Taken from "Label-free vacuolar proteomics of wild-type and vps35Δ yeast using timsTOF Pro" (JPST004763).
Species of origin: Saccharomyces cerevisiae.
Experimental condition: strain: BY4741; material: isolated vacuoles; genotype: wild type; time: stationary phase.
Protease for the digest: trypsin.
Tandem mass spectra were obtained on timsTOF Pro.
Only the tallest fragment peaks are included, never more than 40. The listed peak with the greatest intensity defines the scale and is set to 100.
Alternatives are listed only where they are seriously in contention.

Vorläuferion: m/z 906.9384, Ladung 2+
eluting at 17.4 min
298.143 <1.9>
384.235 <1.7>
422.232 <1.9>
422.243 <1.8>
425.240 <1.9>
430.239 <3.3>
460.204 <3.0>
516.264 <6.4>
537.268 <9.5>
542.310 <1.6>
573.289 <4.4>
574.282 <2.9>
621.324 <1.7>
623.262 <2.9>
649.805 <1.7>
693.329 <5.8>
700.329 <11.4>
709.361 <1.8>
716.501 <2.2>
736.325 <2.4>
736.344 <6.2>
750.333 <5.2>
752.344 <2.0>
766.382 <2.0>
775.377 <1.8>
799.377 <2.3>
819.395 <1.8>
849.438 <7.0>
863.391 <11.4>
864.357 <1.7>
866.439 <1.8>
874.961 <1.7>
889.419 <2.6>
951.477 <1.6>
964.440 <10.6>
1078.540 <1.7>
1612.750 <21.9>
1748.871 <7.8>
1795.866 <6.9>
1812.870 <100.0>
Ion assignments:
| m/z | ion |
|---|---|
| 422.243 | y3 |
| 537.268 | y4 |
| 700.329 | y5 |
| 863.391 | y6 |
| 964.440 | y7 |
| 750.333 | y12^2 |
| 1612.750 | y13 |
| 516.264 | b5 |
| 573.289 | b6 |
| 736.344 | b7 |
| 849.438 | b8 |
| 1812.870 | precursor |
Possible identities: {"SLIDSGYLTYYDM[Oxidation]KK": "99%"}
Mods: oxidation on M13; Error: -1.6 ppm; Share of listed intensity explained: 73%; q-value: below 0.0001; Taxon: Saccharomyces cerevisiae; Neutral mass: 1811.862 Da